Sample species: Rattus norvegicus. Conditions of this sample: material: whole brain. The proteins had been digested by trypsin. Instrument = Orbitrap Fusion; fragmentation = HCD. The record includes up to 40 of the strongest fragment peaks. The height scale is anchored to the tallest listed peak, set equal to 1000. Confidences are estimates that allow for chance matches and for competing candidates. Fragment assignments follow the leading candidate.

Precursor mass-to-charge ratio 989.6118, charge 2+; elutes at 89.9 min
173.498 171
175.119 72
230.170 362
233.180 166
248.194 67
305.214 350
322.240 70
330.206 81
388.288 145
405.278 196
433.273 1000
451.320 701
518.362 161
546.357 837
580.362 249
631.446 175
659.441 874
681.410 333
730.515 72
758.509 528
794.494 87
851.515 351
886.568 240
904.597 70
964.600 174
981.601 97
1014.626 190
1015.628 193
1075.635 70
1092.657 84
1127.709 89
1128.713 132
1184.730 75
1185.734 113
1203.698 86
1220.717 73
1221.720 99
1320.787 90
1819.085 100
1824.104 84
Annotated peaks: y1 at 451.32, y2 at 580.36, y3 at 681.41, y4 at 794.49, y5 at 851.52, y6 at 964.60, y7 at 1092.66, y8 at 1220.72, b1 at 433.27, b2 at 546.36, b3 at 659.44, b4 at 758.51, b5 at 886.57, b6 at 1014.63, b7 at 1127.71, b8 at 1184.73, y7-NH3 at 1075.64, y8-NH3 at 1203.70, a1 at 405.28, a2 at 518.36, a3 at 631.45, a4 at 730.52, tag ion at 305.21, b6 isotope at 1015.63, y8 isotope at 1221.72
ID: (+304.21)-QLLVQQLGLTEK(+304.21) - firm, 99%
PTMs: a TMTpro tag on the N-terminus and a TMTpro tag on K12
Formula: C77[13C]14H158N18[15N]4O25
Cleavages seen: 11 of 11
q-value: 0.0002
Protein match: Rho guanine nucleotide exchange factor 12 (Arhgef12, Q5BMA6)
Protein's organism: Rattus norvegicus
Order taken from the database: none